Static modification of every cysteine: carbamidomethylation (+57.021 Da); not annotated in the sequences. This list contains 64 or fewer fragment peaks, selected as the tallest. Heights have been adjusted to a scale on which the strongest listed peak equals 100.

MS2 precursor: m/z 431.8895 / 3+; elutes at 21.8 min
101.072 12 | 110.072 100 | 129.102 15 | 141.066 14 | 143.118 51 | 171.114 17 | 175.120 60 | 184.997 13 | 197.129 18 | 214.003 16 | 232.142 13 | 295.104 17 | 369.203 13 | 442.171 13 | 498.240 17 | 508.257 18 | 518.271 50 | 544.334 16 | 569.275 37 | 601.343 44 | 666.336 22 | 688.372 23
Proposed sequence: QLGLDTPAEGHR
Confidence: very likely
Next best: -
PTMs: none
Formula: C54H88N18O19
Bonds covered: 5 of 11
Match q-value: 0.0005
Measured neutral mass: 1292.647 Da
Residues the ladder does not order: Q1-T6, G10-H11
Fragment assignments:
175.120 → y1
369.203 → y3
498.240 → y4
569.275 → y5
666.336 → y6
101.072 → a1
143.118 → internal LG-CO
171.114 → internal LG
110.072 → imm. H

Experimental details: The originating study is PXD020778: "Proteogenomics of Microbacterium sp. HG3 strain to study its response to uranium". Species: Microbacterium sp. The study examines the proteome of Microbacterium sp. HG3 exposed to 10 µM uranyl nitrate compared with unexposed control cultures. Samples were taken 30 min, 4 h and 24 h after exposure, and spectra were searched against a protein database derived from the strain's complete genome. Conditions of this sample: strain: HG3. The digestion used trypsin. The mass spectrometer was Q Exactive HF.